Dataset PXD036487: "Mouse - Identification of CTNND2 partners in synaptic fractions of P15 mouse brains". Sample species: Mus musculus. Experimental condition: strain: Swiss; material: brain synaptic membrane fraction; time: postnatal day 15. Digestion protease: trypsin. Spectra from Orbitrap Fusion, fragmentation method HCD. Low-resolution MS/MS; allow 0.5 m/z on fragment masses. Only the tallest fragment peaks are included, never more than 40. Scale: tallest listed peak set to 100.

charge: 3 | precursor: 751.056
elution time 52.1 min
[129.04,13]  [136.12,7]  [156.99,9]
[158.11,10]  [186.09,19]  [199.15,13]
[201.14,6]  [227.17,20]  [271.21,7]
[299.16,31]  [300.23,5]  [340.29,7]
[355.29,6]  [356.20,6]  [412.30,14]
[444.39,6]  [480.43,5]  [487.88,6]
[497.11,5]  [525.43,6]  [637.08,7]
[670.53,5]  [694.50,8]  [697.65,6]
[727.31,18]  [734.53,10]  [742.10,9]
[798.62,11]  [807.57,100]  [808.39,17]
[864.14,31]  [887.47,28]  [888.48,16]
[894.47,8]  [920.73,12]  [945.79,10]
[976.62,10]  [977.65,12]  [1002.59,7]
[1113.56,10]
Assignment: NALLLLPEEQQDPKQENGSK (90%)
Mods: none | Formula: C96H159N27O35 | Calculated monoisotopic mass: 2250.1492 Da | Matched intensity: 61% | Backbone bonds with an ion: 8 of 19 | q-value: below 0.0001 | Protein: CCR4-NOT transcription complex subunit 10 (Cnot10, Q8BH15) | Location: 467-486
Assigned peaks:
[129.04,13] [y1-H2O]  [136.12,7] [none]  [156.99,9] [none]
[158.11,10] [a2]  [186.09,19] [b2]  [199.15,13] [none]
[201.14,6] [none]  [227.17,20] [none]  [271.21,7] [a3]
[299.16,31] [b3]  [300.23,5] [none]  [340.29,7] [none]
[355.29,6] [none]  [356.20,6] [none]  [412.30,14] [b4]
[444.39,6] [y8(2+)]  [480.43,5] [none]  [487.88,6] [none]
[497.11,5] [none]  [525.43,6] [b5]  [637.08,7] [none]
[670.53,5] [none]  [694.50,8] [y12(2+)]  [697.65,6] [none]
[727.31,18] [none]  [734.53,10] [none]  [742.10,9] [none]
[798.62,11] [none]  [807.57,100] [y14(2+)]  [808.39,17] [none]
[864.14,31] [y15(2+)]  [887.47,28] [y8]  [888.48,16] [y8 M+1]
[894.47,8] [none]  [920.73,12] [y16(2+)]  [945.79,10] [none]
[976.62,10] [b9-NH3]  [977.65,12] [none]  [1002.59,7] [y9]
[1113.56,10] [y10-NH3]